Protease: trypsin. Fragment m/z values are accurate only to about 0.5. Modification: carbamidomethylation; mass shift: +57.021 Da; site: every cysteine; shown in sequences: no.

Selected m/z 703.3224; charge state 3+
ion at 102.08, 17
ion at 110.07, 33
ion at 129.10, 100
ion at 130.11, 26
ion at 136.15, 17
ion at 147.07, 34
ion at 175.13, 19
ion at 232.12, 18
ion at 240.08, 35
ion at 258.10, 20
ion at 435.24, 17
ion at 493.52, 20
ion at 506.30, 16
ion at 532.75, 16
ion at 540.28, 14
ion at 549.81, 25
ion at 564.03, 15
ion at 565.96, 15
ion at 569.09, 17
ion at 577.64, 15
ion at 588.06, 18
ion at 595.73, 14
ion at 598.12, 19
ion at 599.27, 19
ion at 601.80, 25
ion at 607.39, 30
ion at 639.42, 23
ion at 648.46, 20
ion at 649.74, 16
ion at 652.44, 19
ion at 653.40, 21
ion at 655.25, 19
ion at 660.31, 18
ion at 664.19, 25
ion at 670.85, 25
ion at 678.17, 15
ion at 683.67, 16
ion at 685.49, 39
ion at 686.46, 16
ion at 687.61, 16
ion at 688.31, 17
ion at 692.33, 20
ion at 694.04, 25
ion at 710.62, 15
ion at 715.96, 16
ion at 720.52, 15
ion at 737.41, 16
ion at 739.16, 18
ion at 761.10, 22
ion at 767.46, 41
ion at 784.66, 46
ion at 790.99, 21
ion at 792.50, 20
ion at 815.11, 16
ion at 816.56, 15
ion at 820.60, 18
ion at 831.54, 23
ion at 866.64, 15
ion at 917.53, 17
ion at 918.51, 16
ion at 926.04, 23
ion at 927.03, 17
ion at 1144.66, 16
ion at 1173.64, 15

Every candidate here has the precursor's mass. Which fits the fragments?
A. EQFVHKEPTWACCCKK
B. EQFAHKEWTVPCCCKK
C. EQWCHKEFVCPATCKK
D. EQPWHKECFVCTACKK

(D)

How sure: 0.99
Identified fragments:
- a1, 102.08
- imm(H), 110.07
- y1-H2O, 129.10
- y1, 147.07
- b2-H2O, 240.08
- b2, 258.10
- y3, 435.24
- y4, 506.30
- y5, 607.39
- b5-H2O or y15+++, 660.31
- b5, 678.17
- y11++, 715.96
- y6, 767.46
- y12++, 784.66
- y14++, 926.04
- y9, 1173.64